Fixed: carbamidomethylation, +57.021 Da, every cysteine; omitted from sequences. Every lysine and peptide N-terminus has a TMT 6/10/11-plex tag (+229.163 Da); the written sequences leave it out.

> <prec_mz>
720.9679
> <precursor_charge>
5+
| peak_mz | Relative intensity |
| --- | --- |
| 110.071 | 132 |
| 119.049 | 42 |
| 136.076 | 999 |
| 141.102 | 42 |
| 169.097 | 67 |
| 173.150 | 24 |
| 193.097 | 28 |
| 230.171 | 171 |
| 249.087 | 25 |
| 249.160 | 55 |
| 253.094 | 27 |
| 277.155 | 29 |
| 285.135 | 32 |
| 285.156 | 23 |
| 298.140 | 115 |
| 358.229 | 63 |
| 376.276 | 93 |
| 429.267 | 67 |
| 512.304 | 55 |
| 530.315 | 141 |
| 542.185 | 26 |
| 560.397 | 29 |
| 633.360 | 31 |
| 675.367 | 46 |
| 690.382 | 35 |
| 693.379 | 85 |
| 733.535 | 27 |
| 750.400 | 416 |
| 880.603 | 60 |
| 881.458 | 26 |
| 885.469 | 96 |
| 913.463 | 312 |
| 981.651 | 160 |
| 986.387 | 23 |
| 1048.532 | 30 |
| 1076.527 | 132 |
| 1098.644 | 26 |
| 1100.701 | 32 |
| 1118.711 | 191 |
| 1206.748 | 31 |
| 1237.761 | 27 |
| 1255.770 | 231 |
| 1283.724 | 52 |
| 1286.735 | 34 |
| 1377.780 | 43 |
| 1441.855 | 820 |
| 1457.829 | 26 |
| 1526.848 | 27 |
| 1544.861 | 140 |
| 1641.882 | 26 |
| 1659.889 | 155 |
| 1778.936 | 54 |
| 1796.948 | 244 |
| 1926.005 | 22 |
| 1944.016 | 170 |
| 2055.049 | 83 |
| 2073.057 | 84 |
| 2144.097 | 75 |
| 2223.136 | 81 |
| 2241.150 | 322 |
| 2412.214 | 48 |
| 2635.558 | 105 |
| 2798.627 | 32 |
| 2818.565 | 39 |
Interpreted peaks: 376.276 (y1 +K), 733.535 (y2 +K), 880.603 (y3 +F), 981.651 (y4 +T), 1118.711 (y5 +H), 1255.770 (y6 +H), 1457.829 (y8 +SD), 1544.861 (y9 +S), 1659.889 (y10 +D), 1796.948 (y11 +H), 1944.016 (y12 +F), 2073.057 (y13 +E), 2144.097 (y14 +A), 2241.150 (y15 +P), 2412.214 (y17 +GN), 358.229 (b1 +Q), 429.267 (b2 +A), 530.315 (b3 +T), 693.379 (b4 +Y), 750.400 (b5 +G), 913.463 (b6 +Y), 1076.527 (b7 +Y), 1100.701 (y5-H2O), 1237.761 (y6-H2O), 1526.848 (y9-H2O), 1641.882 (y10-H2O), 1778.936 (y11-H2O), 1926.005 (y12-H2O), 2055.049 (y13-H2O), 2223.136 (y15-H2O), 512.304 (b3-H2O), 675.367 (b4-H2O), 885.469 (a6), 1048.532 (a7), 141.102 (internal-PA-CO), 169.097 (internal-PA), 249.160 (internal-YL-CO), 253.094 (internal-HD), 277.155 (internal-YL), 285.135 (internal-FH), 285.156 (internal-LGN), 298.140 (internal-PAE), 110.071 (H immonium), 136.076 (Y immonium), 230.171 (cleaved tag)
Leading candidate: QATYGYYLGNPAEFHDSSDHHTFKK
Conf.: very strong, 99%
Modifications: only the fixed ones
Elemental formula: C156[13C]12H241N38[15N]3O47
Monoisotopic mass: 3599.8042 Da
Mass error: -0.3 ppm
Share of listed intensity explained: 79%
Backbone bonds with an ion: 22 of 24
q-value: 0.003
Species: Homo sapiens
Observed mass: 3599.803 Da
Residues the ladder does not order: G9-N10, S18-D19

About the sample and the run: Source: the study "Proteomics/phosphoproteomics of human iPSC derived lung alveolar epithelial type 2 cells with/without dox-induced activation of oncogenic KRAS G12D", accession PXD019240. Species: Homo sapiens. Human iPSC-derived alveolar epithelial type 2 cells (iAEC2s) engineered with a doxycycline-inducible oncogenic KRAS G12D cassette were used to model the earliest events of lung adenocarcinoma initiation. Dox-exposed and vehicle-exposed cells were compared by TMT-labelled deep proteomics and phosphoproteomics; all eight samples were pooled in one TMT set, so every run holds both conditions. Conditions of this sample: strain: iPSC line with NKX2-1 GFP and SFTPC tdTomato reporters; material: iPSC-derived alveolar epithelial type 2 cells; genotype: doxycycline-inducible KRAS G12D in AAVS1; extract: whole proteome; tmt mix: doxycycline vs vehicle. Proteolysis was carried out with trypsin. Acquisition was done on Q Exactive HF-X. Multiply charged fragments may be listed at their singly charged m/z, since the data were charge-deconvoluted.